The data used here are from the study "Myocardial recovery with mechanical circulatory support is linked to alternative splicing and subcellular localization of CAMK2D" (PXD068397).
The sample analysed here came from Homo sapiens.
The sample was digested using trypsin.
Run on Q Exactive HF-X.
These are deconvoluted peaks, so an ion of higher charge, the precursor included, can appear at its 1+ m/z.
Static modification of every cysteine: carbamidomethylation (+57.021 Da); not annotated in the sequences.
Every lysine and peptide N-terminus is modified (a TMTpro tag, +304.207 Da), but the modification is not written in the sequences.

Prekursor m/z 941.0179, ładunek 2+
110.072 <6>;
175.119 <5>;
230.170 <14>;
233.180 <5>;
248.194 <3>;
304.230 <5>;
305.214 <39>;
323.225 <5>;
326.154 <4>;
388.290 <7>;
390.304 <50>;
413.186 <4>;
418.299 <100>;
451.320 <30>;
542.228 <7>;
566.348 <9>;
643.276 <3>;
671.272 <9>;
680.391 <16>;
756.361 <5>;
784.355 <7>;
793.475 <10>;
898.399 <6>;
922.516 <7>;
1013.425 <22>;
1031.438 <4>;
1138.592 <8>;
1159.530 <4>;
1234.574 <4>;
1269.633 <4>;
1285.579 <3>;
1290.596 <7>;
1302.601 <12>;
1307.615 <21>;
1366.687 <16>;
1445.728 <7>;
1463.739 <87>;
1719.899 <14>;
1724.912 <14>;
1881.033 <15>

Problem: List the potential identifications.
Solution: LPPMSEELNDK (0.99)

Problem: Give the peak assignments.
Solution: 451.320 (y1), 566.348 (y2), 680.391 (y3), 793.475 (y4), 922.516 (y5), 1138.592 (y7), 1269.633 (y8), 1366.687 (y9), 1463.739 (y10), 418.299 (b1), 1445.728 (y10-H2O), 390.304 (a1), 1881.033 (precursor), 326.154 (int. PPM), 413.186 (int. PPMS), 542.228 (int. PPMSE), 671.272 (int. PPMSEE), 305.214 (intact tag)

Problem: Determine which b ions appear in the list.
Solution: b1.

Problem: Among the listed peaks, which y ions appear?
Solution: y1, y2, y3, y4, y5, y7, y8, y9 and y10.

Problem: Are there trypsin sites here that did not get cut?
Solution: Missed cleavages: none.